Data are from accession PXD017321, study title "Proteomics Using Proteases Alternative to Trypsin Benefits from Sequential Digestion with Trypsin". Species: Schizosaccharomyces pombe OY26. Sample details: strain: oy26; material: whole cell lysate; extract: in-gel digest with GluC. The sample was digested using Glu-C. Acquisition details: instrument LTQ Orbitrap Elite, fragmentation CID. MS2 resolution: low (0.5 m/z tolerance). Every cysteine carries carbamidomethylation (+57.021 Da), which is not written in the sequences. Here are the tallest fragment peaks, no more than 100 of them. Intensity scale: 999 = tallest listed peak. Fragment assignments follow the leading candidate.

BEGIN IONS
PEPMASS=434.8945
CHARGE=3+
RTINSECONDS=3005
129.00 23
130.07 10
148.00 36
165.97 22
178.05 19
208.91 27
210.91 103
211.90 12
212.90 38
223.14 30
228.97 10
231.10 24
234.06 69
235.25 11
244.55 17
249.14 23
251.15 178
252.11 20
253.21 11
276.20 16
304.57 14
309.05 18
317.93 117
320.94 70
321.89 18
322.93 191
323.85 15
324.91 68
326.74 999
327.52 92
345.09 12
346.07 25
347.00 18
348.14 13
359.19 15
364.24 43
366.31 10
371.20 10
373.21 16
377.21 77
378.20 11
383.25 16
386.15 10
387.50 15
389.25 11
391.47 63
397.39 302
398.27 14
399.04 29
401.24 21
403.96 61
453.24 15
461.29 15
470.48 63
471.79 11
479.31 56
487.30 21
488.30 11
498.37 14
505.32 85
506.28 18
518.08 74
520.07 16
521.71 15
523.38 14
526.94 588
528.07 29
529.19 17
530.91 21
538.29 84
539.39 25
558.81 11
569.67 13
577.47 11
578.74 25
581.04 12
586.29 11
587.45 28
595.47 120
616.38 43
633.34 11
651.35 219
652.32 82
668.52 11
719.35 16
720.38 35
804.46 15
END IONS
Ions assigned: 148.00: y1, 223.14: a2, 231.10: y2-H2O, 249.14: y2, 251.15: b2, 326.74: y5++, 364.24: b3, 377.21: y3, 378.20: y3 M+1, 397.39: y10+++, 470.48: y8++, 479.31: b4, 487.30: y4-H2O, 505.32: y4, 506.28: y4 M+1, 526.94: y9++, 595.47: y10++, 651.35: b6
Likeliest peptide: LHLDGDFKKTE
Match confidence: 99%
Modified residues: none
Molecular formula: C58H91N15O19
Theoretical neutral mass: 1301.6616 Da
Precursor error: +0.1 ppm
Backbone bonds with an ion: 9 of 10
Protein: Probable glutamate--tRNA ligase, cytoplasmic (gus1, O13775)
Protein's organism: Schizosaccharomyces pombe